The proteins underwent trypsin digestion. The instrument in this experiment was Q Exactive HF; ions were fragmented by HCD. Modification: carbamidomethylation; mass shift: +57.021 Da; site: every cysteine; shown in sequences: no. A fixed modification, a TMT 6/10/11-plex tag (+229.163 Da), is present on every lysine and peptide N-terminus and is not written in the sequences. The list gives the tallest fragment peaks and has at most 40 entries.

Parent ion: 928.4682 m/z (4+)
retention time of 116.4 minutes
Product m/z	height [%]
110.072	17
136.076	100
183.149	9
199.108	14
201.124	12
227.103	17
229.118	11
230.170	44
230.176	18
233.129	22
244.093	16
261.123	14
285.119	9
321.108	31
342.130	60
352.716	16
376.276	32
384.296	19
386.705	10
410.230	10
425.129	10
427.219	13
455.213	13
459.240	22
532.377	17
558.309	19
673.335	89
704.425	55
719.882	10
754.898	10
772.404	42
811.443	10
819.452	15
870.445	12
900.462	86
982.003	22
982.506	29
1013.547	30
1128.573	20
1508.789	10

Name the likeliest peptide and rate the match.
NDVDVQIDQESYLPEDIAGGVEIYN[Deamidated]GDRK (almost certain, 99%)

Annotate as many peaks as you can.
136.08 [immonium Y] | 199.11 [int. PE-CO] | 201.12 [int. ID-CO] | 227.10 [int. PE] | 229.12 [int. ID] | 230.17 [whole tag] | 244.09 [int. DQ] | 342.13 [int. PED] | 352.72 [y4++] | 376.28 [y1] | 410.23 [y5++] | 455.21 [int. LPED] | 459.24 [b2] | 532.38 [y2] | 558.31 [b3] | 673.34 [b4] | 704.43 [y4] | 754.90 [y12++] | 772.40 [b5] | 811.44 [y13++] | 819.45 [y5] | 900.46 [b6] | 982.00 [y16++] | 982.51 [y6] | 1013.55 [b7] | 1128.57 [b8] | 1508.79 [y12]

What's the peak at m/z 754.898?
You are looking at y12++ at m/z 754.898, which corresponds to the last 12 residues (AGGVEIYNGDRK), charge 2+.